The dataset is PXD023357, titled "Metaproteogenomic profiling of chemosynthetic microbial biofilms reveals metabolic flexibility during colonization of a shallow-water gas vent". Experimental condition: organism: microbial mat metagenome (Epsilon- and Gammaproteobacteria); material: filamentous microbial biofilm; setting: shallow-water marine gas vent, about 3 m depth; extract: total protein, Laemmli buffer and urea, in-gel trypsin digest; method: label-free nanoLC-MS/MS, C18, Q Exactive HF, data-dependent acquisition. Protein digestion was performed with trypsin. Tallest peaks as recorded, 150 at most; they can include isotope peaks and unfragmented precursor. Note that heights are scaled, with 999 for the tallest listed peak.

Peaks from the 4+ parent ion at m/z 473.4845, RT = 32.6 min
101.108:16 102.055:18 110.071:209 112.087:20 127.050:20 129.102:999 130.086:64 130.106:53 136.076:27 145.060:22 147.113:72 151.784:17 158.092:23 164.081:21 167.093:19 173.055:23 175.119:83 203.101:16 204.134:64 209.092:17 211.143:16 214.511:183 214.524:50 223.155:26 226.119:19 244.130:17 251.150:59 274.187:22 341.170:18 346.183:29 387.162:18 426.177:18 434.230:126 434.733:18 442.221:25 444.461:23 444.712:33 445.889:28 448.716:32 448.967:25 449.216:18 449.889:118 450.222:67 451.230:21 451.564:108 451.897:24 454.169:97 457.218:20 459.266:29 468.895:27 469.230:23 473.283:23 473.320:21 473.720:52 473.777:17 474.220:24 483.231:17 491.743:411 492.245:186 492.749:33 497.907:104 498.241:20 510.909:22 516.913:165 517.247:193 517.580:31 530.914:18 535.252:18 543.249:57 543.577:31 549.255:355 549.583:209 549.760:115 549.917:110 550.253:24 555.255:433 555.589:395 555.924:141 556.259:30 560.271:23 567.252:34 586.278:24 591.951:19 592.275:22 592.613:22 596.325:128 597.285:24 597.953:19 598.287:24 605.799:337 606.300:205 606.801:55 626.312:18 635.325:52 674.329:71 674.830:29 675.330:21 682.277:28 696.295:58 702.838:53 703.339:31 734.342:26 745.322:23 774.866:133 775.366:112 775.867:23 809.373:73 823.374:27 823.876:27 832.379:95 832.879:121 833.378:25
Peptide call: VKN[+0.9840]GSGHIDDRDHLGNR (98%)
Formula: C76H123N29O28
Monoisotopic mass: 1889.9092 Da
Precursor error: -0.2 ppm
Bond coverage: 14 of 16
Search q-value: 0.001
Neutral mass: 1889.909 Da
Interpreted peaks: y15³⁺ at 555.255, y8²⁺ at 491.743, y15³⁺ iso1 at 555.589, y9²⁺ at 549.255, y10²⁺ at 605.799, imm(H) at 110.071, y10²⁺ iso1 at 606.300, y14³⁺ iso1 at 517.247, y8²⁺ iso1 at 492.245, y14³⁺ at 516.913, y15³⁺ iso2 at 555.924, y14²⁺ at 774.866, y5 at 596.325, y7²⁺ at 434.230, y15²⁺ iso1 at 832.879, y11³⁺ at 449.889, y9²⁺ iso1 at 549.760, y14²⁺ iso1 at 775.366, y13³⁺ at 497.907, y15²⁺ at 832.379, y1 at 175.119, y11²⁺ at 674.329, y11³⁺ iso1 at 450.222, int(HI) at 251.150, y10²⁺ iso2 at 606.801, y12²⁺ at 702.838, y8²⁺ iso2 at 492.749, y16⁴⁺ at 448.716, y14³⁺ iso2 at 517.580, y12²⁺ iso1 at 703.339, y15³⁺ iso3 at 556.259, y11²⁺ iso1 at 674.830, y3 at 346.183, y4 at 459.266, y12³⁺ at 468.895, y15-H2O²⁺ at 823.374, y15-H2O²⁺ iso1 at 823.876, int(HI-CO) at 223.155, y16⁴⁺ iso1 at 448.967, y15²⁺ iso2 at 833.378, y16³⁺ iso1 at 598.287, y10-NH3²⁺ at 597.285, y14²⁺ iso2 at 775.867, y1-NH3 at 158.092, y12³⁺ iso1 at 469.230, int(N[+0.9840]G) at 173.055, int(GS) at 145.060, y11²⁺ iso2 at 675.330, int(GS-H2O) at 127.050, y13³⁺ iso1 at 498.241, imm(R-NH3) at 112.087, y16³⁺ at 597.953, y16⁴⁺ iso2 at 449.216, y7²⁺ iso1 at 434.733, b7²⁺ at 341.170, int(DDR) at 387.162, b5²⁺ at 244.130, y8-NH3²⁺ at 483.231, b2-NH3 at 211.143, imm(K) at 101.108